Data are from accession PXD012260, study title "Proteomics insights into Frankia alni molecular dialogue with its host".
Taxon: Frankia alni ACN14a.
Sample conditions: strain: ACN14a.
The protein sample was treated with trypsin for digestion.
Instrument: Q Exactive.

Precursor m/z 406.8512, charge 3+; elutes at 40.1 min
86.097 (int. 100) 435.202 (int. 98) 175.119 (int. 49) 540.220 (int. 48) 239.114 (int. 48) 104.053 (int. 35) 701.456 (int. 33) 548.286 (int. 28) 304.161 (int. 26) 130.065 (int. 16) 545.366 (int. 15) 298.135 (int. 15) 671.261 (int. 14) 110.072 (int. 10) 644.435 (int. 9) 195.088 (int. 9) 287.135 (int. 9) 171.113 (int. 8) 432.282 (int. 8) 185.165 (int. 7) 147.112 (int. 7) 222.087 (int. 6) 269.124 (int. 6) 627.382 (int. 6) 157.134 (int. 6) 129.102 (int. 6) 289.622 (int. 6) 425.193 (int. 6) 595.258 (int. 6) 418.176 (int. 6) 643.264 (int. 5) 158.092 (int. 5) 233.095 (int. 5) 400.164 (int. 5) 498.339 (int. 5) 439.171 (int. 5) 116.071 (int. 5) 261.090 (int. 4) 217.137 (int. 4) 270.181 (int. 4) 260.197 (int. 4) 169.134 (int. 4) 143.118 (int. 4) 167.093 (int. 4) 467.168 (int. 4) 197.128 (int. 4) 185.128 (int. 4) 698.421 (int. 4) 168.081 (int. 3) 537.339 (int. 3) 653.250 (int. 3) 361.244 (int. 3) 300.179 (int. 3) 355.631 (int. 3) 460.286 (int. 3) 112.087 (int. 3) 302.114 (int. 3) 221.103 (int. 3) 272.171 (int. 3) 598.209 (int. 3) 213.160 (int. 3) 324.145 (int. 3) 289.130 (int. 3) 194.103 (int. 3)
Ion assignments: 86.097: immonium L/I | 435.202: y3 | 175.119: y1 | 540.220: b4 | 239.114: b2 | 104.053: immonium M | 548.286: y4 | 304.161: y2 | 671.261: b5 | 110.072: immonium H | 287.135: y2-17 | 425.193: b3 | 418.176: y3-17 | 643.264: a5 | 158.092: y1-17 | 233.095: internal ME-28 | 439.171: internal HWD | 261.090: internal ME | 653.250: b5-18 | 112.087: immonium R-17 | 302.114: internal WD | 221.103: b2-18 | 324.145: internal HW
Ranking:
#1 THWDMLMER 99%
Formula: C52H79N15O15S2; Calculated mass: 1217.5321 Da; Matched intensity: 67%; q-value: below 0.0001; From protein: RNA polymerase-binding protein RbpA (rbpA, Q0RJ98); Taxon: Frankia alni; Measured neutral mass: 1217.532 Da
Another precursor seems to contribute: LGVLATIK (2+, m/z 407.77): 147.112: y1 | 171.113: b2 | 260.197: y2 | 270.181: b3 | 361.244: y3 | 432.282: y4 | 545.366: y5 | 644.435: y6 | 701.456: y7